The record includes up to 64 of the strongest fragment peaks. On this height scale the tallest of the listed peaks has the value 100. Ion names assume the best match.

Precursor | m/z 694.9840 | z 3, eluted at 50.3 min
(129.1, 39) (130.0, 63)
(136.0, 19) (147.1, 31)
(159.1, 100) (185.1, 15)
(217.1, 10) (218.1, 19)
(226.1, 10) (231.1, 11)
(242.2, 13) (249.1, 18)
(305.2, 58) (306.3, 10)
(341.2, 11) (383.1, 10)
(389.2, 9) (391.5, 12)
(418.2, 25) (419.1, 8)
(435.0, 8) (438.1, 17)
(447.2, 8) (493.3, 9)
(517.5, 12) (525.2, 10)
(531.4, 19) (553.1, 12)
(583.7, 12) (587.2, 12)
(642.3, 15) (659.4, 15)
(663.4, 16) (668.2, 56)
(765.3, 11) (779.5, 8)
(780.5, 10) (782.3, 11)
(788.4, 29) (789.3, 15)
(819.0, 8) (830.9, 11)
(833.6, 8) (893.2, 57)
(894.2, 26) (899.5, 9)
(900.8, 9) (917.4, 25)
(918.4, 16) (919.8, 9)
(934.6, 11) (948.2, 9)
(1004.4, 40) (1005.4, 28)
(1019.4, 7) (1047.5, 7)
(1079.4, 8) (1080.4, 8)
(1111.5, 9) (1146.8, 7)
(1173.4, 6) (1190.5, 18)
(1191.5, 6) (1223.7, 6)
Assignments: 129.1 (y1-18); 130.0 (y1-17); 147.1 (y1); 159.1 (immonium W); 218.1 (y2); 231.1 (b2); 305.2 (y3); 383.1 (b7^2); 418.2 (y4); 419.1 (y4+i); 447.2 (b8^2); 525.2 (a5); 531.4 (y5 or b9-18^2); 553.1 (b5); 583.7 (b10^2); 642.3 (y6-17); 659.4 (y6); 668.2 (b6); 765.3 (b7); 788.4 (y7); 789.3 (y7+i); 833.6 (b14^2); 893.2 (b8); 894.2 (b8+i); 917.4 (y8); 918.4 (y8+i); 1004.4 (y9); 1005.4 (y9+i); 1079.4 (b9); 1173.4 (y10-17); 1190.5 (y10); 1191.5 (y10+i)
First choice: DDANHDPQWSEEQLISAK
ID confidence: 99%
Alternatives: none
Formula: C88H131N25O34; Calculated monoisotopic mass: 2081.9290 Da; Precursor error: +0.5 ppm; Bond coverage: 13 of 17; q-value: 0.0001; Residues whose order the peaks leave open: A3-H5, Q13-L14

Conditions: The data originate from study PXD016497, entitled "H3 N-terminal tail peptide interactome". This one is from Xenopus laevis. Experimental condition: material: egg extract; extract: biotinylated H3.3 N-terminal tail peptide pull-down, streptavidin beads. Digestion protease: trypsin. Setup: Orbitrap Fusion, HCD. Fragment m/z values are accurate only to about 0.5.